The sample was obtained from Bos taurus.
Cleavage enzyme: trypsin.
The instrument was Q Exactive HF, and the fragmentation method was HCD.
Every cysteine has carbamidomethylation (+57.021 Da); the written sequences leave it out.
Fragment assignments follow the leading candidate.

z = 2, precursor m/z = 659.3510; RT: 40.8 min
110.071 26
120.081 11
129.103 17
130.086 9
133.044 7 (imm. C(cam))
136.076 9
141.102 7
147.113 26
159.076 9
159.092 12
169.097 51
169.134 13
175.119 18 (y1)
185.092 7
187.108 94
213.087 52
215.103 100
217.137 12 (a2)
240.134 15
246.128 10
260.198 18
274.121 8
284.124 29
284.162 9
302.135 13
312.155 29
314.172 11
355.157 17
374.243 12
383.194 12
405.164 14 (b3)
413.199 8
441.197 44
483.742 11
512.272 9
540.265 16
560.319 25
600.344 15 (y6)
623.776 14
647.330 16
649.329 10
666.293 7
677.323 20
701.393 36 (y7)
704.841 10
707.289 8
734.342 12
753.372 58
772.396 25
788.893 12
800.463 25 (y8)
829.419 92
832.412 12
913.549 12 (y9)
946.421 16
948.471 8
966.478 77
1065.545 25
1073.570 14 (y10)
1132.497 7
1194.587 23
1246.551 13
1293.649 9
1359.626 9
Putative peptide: LMCLVTGAPSIR
Confidence in the match: probable, 90%
Alternatives: none found
Monoisotopic mass: 1316.6945 Da | Error: -5.3 ppm | Matched intensity: 11% | Species: Bos taurus